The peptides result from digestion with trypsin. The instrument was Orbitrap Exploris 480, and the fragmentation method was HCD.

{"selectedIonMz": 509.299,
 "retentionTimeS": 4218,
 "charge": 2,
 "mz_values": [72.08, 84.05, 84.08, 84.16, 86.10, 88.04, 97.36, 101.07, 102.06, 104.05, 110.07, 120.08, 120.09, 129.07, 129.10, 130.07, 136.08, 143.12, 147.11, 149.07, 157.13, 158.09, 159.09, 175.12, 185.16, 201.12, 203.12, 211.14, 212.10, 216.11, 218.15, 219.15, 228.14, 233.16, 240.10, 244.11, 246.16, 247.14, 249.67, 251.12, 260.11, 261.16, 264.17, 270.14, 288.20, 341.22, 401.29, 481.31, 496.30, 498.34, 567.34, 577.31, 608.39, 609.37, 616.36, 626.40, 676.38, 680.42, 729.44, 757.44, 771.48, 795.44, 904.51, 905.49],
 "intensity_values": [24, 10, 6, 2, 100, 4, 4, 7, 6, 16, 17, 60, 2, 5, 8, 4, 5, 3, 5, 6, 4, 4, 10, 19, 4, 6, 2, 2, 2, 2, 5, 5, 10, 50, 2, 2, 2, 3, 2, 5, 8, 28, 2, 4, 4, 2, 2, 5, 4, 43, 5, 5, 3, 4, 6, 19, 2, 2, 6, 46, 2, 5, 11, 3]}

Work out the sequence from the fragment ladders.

For precursor m/z 509.299 and charge 2+: neutral mass 1016.583 Da.

y ladder as read from the C-terminus, with water plus a proton (19.018) as the base:
y1 175.12: +156.10 = R
y2 288.20: +113.08 = L/I
y3 401.29: +113.09 = L/I
y4 498.34: +97.05 = P
y5 626.40: +128.06 = Q
y6 757.44: +131.04 = M
y7 904.51: +147.07 = F
Delta mass, final y ion to intact peptide (MH+): 113.08 = L/I

Matched peptide: LFMQPLIR. Calculated mass: 1016.584 Da. The steps do not tell L from I, so the letters chosen there are not shown by the ladders.

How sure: 99%
Peak identities:
84.05	immonium Q-NH3
86.10	immonium L/I
101.07	immonium Q
104.05	immonium M
120.08	immonium F
158.09	y1-NH3
175.12	y1
211.14	int(PL)
233.16	a2
249.67	y4 2+
260.11	int(MQ)
261.16	b2
288.20	y2
401.29	y3
481.31	y4-NH3
498.34	y4
609.37	y5-NH3
626.40	y5
757.44	y6
904.51	y7